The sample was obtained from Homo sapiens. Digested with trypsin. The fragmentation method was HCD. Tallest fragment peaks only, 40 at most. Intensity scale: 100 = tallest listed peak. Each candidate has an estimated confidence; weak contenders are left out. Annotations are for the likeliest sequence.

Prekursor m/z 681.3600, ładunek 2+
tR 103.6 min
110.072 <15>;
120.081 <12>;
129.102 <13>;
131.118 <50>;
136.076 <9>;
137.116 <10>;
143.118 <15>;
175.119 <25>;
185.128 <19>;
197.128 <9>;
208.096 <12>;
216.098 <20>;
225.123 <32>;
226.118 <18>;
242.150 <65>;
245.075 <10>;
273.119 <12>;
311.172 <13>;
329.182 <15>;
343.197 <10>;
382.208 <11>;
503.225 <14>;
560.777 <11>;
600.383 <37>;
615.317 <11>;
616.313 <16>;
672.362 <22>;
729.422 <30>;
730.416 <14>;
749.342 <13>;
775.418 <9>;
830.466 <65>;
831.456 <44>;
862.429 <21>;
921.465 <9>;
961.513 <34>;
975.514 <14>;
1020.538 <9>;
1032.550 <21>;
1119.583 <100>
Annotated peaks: y1 175.119; int(QS) 216.098; b2-NH3 225.123; b2 242.150; b3-H2O 311.172; b3 329.182; b4-H2O 382.208; y6 600.383; y12-H2O 2+ 615.317; y7 729.422; y8 830.466; y9 961.513; y10 1032.550; y11 1119.583
Candidates, best first:
- LQSAMTEGGVVLR picked at isotope +1 - 90%
Mods: none
Chemical formula: C57H101N17O19S
Share of listed intensity explained: 54%
Bond coverage: 7 of 12
Source protein: Large ribosomal subunit protein uL18m (MRPL18, Q9H0U6)
Protein positions: 161-173
Protein's organism: Homo sapiens
Residues the ladder does not order: L1-Q2, G8-L12